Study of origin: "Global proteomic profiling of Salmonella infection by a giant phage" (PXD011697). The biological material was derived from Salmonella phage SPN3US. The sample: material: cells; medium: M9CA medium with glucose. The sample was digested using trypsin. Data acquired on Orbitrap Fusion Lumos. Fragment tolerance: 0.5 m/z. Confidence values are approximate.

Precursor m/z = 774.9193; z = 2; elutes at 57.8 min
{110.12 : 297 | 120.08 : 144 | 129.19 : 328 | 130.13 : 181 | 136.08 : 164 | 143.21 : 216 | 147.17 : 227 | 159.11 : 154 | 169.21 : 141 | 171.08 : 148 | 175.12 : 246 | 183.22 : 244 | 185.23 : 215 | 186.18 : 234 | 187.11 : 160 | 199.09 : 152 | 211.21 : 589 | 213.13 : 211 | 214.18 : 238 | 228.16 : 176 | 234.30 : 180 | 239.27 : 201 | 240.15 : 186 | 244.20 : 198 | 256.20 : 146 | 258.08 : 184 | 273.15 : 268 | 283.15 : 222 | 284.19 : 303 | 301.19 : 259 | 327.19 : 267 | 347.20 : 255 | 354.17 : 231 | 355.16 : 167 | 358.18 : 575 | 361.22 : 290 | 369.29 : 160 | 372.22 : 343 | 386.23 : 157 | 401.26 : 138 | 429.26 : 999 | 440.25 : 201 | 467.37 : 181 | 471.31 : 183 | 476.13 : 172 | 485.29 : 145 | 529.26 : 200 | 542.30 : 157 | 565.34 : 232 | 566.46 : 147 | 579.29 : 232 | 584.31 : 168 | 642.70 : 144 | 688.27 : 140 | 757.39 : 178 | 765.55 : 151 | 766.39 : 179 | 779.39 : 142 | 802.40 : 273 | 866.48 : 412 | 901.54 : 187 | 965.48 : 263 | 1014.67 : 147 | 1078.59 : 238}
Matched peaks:
| m/z | ion |
|---|---|
| 147.17 | y1+ +K |
| 361.22 | y3+ +TL |
| 779.39 | y7+ |
| 866.48 | y8+ +S |
| 965.48 | y9+ +V |
| 1078.59 | y10+ +L |
| 214.18 | b2+ +VN |
| 301.19 | b3+ +S |
| 372.22 | b4+ +A |
| 471.31 | b5+ +V |
| 584.31 | b6+ +L |
| 129.19 | y1-H2O+ |
| 283.15 | b3-H2O+ |
| 284.19 | b3-NH3+ |
| 354.17 | b4-H2O+ |
| 186.18 | a2+ |
| 273.15 | a3+ |
Candidates, best first: {"VNSAVLVSGDVM[+15.9949]TLK": "very strong"}
PTMs: oxidation on M12 | Elemental formula: C66H117N17O23S | Monoisotopic mass: 1547.8229 Da | Precursor error: +0.7 ppm | Matched intensity: 30% | Bonds covered: 9 of 14 | Order not fixed by the main ion series: V1-N2, G9-M12, T13-L14